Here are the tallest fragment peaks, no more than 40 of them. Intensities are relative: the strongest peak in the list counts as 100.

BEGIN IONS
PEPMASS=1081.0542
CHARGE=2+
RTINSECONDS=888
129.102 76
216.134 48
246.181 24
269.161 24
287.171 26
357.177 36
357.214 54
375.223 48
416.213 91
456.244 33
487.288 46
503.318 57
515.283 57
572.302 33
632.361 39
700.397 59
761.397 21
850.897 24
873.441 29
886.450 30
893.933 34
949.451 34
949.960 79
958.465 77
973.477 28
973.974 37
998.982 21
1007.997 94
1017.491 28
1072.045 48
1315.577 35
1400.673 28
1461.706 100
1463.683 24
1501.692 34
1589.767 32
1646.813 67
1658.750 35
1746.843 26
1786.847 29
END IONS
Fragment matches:
| m/z | ion |
|---|---|
| 1461.706 | y12 |
| 1007.997 | b18(2+) |
| 416.213 | b4 |
| 949.960 | b17-NH3(2+) |
| 958.465 | b17(2+) |
| 129.102 | y1-H2O |
| 1646.813 | y14 |
| 700.397 | b7 |
| 515.283 | b5 |
| 503.318 | y4 |
| 357.214 | y3-H2O |
| 375.223 | y3 |
| 1072.045 | precursor-H2O(2+) |
| 216.134 | b2 |
| 487.288 | a5 |
| 632.361 | y5 |
| 973.974 | y17(2+)+i |
| 357.177 | int(AEVG) |
| 949.451 | b17-H2O(2+) |
| 893.933 | b16(2+) |
| 572.302 | b6 |
| 886.450 | b9 |
| 873.441 | y15(2+) |
| 973.477 | y17(2+) |
| 287.171 | b3 |
| 269.161 | b3-H2O |
| 246.181 | y2 |
| 761.397 | y6 |
| 998.982 | b18-H2O(2+) |
Assignment: SKAEVGKGEQKEEEEKEVK
Certainty: 99%
Also possible: none
Modified residues: none
Formula: C90H153N25O36
Precursor error: +1.3 ppm
Organism: Homo sapiens
Precursor neutral mass: 2160.094 Da

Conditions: Organism(s): Homo sapiens. Recorded for this sample: clinical group: histologically normal; time: adult; material: spinal cord; extract: basic reversed-phase peptide fractionation; method: basic reversed-phase fractionation, LTQ Orbitrap Elite; fraction: 08. Digest: trypsin. The peptide ions were fragmented by HCD.